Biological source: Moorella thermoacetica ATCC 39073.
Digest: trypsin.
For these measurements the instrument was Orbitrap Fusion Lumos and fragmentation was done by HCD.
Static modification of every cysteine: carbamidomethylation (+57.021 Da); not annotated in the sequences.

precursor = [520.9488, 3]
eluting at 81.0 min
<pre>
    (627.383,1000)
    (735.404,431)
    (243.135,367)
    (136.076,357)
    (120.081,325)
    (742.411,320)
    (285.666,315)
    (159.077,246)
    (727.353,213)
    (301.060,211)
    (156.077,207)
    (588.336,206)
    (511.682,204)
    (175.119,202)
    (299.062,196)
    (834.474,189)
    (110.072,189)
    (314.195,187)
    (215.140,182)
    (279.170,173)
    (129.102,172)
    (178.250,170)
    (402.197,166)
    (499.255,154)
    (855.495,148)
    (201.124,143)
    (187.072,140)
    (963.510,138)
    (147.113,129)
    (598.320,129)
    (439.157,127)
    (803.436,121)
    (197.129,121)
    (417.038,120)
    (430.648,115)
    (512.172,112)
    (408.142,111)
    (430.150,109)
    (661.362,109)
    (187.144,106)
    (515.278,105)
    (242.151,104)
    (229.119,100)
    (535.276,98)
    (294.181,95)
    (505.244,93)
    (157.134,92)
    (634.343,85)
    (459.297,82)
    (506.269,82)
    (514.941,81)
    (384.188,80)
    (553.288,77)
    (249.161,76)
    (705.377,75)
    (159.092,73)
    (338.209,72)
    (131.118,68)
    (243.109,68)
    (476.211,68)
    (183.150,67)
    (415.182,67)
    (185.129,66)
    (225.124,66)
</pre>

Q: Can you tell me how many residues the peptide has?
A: A total of 14 residues.

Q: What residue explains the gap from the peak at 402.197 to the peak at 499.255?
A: The gap equals 97.058 and corresponds to proline (P), which has a residue mass of 97.053.

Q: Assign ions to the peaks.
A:
y1 +K: 147.11
y4 +QAL: 459.30
y5 +E: 588.34
y6 +F: 735.40
y7 +V: 834.47
y8 +E: 963.51
b2 +TG: 159.08
b4 +KD: 402.20
b5 +P: 499.26
b6 +V: 598.32
y1-H2O: 129.10
y5-H2O++: 285.67
b4-H2O: 384.19
p-H2O+++: 514.94
p-NH3+++: 515.28
int FEQA: 476.21
imm. F: 120.08

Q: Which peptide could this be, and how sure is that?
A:
1. TGKDPVEVFEQALK, high
Further peaks fit a co-eluting peptide: DALDPLLER (2+), giving y1 175.12, b2 187.07, b4 415.18, y5 627.38, y6 742.41, y7 855.50